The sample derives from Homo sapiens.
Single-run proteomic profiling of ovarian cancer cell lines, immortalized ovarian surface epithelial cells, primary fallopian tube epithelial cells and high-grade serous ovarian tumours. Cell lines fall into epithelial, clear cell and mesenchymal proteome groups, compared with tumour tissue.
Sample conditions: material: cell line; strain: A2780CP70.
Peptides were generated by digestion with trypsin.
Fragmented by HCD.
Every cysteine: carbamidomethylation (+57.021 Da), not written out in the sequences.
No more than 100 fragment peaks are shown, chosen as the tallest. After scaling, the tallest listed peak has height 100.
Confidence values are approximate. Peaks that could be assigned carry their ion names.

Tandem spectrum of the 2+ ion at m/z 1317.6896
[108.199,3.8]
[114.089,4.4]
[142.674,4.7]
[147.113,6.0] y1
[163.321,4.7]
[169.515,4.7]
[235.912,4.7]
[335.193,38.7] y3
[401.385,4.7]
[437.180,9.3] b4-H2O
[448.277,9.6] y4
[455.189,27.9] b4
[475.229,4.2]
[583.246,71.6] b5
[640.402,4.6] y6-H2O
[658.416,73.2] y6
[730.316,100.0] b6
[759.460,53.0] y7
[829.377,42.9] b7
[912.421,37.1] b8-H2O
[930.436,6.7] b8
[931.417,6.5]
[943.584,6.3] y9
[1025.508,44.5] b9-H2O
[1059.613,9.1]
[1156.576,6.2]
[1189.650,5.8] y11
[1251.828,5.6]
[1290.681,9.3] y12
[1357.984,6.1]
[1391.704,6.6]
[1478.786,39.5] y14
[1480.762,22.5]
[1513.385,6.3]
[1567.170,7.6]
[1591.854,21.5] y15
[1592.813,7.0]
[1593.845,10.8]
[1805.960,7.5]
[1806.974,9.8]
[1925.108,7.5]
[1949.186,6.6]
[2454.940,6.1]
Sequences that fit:
1. [-17.0265]-QNTQQFVTLISTTMDAITPLISTK, probability 0.99
Mods: cyclisation to pyroglutamate on the N-terminus
Elemental formula: C116H192N28O39S
Protein match: Exportin-6 (XPO6, Q96QU8)
Residues: 645-668
Organism: Homo sapiens
Precursor neutral mass: 2633.365 Da
Order not fixed by the main ion series: Q1-Q4, S11-T12, M14-D15, A16-I17, P19-L20, S22-T23